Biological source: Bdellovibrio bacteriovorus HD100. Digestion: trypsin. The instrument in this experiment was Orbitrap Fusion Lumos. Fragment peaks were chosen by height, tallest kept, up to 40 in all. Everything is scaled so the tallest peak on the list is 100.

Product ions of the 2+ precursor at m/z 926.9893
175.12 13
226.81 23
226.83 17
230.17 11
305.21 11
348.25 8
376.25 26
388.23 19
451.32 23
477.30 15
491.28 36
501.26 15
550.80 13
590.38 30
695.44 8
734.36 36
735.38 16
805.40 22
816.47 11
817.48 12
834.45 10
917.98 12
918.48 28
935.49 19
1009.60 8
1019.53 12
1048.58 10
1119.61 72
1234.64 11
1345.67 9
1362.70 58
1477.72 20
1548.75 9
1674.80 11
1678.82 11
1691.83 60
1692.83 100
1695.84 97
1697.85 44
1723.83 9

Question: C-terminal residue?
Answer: Residue: arginine (R).

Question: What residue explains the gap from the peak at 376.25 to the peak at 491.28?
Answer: Delta = 115.03; match: aspartate (D) (residue mass 115.03).

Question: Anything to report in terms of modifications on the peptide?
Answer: Yes, as follows: a TMTpro tag on the N-terminus.

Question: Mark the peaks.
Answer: {"175.12": "y1", "305.21": "tag ion", "348.25": "a1", "376.25": "b1", "388.23": "y3", "491.28": "b2", "734.36": "b4", "735.38": "y6", "805.40": "b5", "834.45": "y7", "917.98": "precursor-18^2", "918.48": "b6", "935.49": "y8", "1019.53": "b7", "1048.58": "y9", "1119.61": "y10", "1234.64": "y11", "1345.67": "y12-17", "1362.70": "y12", "1477.72": "y13"}

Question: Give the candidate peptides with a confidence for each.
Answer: [TMTpro]-ADQDAITVFAENVR
Confidence: very strong, 99%
Other candidates: -

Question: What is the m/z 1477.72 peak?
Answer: You are looking at y13 at m/z 1477.72, which corresponds to the last 13 residues (DQDAITVFAENVR), charge 1+.

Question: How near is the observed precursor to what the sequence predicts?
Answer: The theoretical value, m/z 926.9898, yields a relative error of -0.6 ppm.

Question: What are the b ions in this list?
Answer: b1, b2, b4, b5, b6 and b7.

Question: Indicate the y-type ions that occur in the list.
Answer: y1, y3, y6, y7, y8, y9, y10, y11, y12 and y13.